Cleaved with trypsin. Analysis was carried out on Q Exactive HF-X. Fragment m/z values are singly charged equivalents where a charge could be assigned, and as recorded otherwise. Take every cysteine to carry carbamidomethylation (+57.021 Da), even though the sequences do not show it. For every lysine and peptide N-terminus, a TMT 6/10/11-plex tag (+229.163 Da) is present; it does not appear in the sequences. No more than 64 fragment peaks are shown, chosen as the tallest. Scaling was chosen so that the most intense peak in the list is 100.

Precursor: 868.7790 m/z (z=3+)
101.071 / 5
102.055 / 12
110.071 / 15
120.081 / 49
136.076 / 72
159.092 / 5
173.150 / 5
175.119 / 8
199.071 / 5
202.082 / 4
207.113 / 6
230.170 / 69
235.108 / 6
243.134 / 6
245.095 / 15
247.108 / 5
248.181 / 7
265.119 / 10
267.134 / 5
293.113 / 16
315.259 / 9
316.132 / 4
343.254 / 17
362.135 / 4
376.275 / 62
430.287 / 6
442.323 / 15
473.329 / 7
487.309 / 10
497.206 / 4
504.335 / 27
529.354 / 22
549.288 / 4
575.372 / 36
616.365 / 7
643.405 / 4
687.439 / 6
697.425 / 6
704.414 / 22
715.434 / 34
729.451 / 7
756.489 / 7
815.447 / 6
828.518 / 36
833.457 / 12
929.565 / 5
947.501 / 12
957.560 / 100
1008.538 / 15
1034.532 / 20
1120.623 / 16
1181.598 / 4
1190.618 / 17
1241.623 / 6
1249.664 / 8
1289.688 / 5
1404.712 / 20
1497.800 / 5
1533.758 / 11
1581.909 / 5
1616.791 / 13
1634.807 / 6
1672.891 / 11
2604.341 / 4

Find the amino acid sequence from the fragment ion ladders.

Precursor record: m/z 868.7790 | charge 3+ | neutral mass 2603.315 Da.

Series: y; read from: C-terminus; start: water plus a proton (19.018):
y1 376.275: +357.257 = K(+229.16)
y2 504.335: +128.060 = Q
y3 575.372: +71.037 = A
y4 704.414: +129.042 = E
y5 833.457: +129.043 = E
y6 947.501: +114.044 = N
y7 1034.532: +87.031 = S
y8 1181.598: +147.066 = F
Remainder from the last y ion to MH+: 1422.72 = a gap (residues unknown)

b fragments, read from the N-terminus, starting with one proton (1.007):
b1 343.254: +342.247 = L/I with the terminal +229.16
b2 442.323: +99.069 = V
b3 529.354: +87.031 = S
b4 715.434: +186.080 = W
b5 828.518: +113.084 = L/I
b6 957.560: +129.042 = E
b7 1120.623: +163.063 = Y
b8 1249.664: +129.041 = E

b 1249.664 plus y 1181.598 differs from the neutral mass plus two protons by 174.07 = perhaps S + S

Partial sequence: LVSWLEYE<gap 174.07>FSNEEAQK. Leu and Ile weigh the same, so both are written L.

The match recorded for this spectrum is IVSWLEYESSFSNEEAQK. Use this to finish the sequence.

SS weighs 174.064, for the gap of 174.07.
Total: 2603.316 Da calculated, 2603.315 Da from the precursor.

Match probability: 0.99
Ion assignments:
- 376.275: y1
- 504.335: y2
- 575.372: y3
- 704.414: y4
- 833.457: y5
- 947.501: y6
- 1034.532: y7
- 1181.598: y8
- 343.254: b1
- 442.323: b2
- 529.354: b3
- 715.434: b4
- 828.518: b5
- 957.560: b6
- 1120.623: b7
- 1249.664: b8
- 487.309: y2-17
- 815.447: y5-18
- 697.425: b4-18
- 315.259: a1
- 687.439: a4
- 929.565: a6
- 202.082: internal-SN
- 207.113: internal-SF-28
- 235.108: internal-SF
- 243.134: internal-LE
- 265.119: internal-EY-28
- 293.113: internal-EY
- 101.071: imm Q
- 102.055: imm E
- 120.081: imm F
- 136.076: imm Y
- 159.092: imm W
- 230.170: cleaved tag